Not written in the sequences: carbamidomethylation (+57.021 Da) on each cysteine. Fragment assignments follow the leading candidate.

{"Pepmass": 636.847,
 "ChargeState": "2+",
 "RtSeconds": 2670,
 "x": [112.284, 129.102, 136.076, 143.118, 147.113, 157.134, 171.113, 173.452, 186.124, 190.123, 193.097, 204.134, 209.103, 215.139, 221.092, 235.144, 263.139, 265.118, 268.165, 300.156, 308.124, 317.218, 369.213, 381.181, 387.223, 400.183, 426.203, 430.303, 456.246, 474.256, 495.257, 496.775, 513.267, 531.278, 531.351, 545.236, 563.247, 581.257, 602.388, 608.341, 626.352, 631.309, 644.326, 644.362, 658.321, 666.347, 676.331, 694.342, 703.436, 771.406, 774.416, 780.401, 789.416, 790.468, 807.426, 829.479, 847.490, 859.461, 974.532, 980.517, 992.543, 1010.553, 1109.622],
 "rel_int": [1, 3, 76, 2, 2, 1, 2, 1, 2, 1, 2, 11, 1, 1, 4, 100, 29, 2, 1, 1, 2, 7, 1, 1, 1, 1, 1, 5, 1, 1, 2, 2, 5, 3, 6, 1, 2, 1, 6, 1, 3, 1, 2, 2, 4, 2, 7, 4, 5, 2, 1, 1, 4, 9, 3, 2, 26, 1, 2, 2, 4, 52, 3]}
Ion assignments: 147.113 [y1+]; 204.134 [y2+]; 317.218 [y3+]; 430.303 [y4+]; 531.351 [y5+]; 602.388 [y6+]; 703.436 [y7+]; 790.468 [y8+]; 847.490 [y9+]; 1010.553 [y10+]; 1109.622 [y11+]; 263.139 [b2+]; 426.203 [b3+]; 129.102 [y1-H2O+]; 186.124 [y2-H2O+]; 387.223 [y8-NH3++]; 829.479 [y9-H2O+]; 992.543 [y10-H2O+]; 496.775 [y10-H2O++]; 235.144 [a2+]; 143.118 [IG-CO internal]; 171.113 [IG internal]; 193.097 [YG-CO internal]; 215.139 [TL internal]; 221.092 [YG internal]; 308.124 [YGS internal]; 136.076 [Imm-Y]
Best hit: YVYGSTATLIGK (0.99)
PTMs: none | Monoisotopic mass: 1271.6762 Da | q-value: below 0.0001 | Protein match: Anaerobic C4-dicarboxylate transporter (SMUL_1681, A0AA86DY85) | Order not shown by the fragments: none

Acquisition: The study covers Sulfurospirillum multivorans and Sulfurospirillum cavolei NBRC 109482. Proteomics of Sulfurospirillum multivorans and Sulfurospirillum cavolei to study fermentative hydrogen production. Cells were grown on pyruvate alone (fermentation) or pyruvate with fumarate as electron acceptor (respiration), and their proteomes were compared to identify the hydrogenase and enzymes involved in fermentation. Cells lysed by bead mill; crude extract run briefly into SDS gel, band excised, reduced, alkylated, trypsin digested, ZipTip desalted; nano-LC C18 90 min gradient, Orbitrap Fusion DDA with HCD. Enzyme: trypsin. These are HCD spectra acquired on Orbitrap Fusion.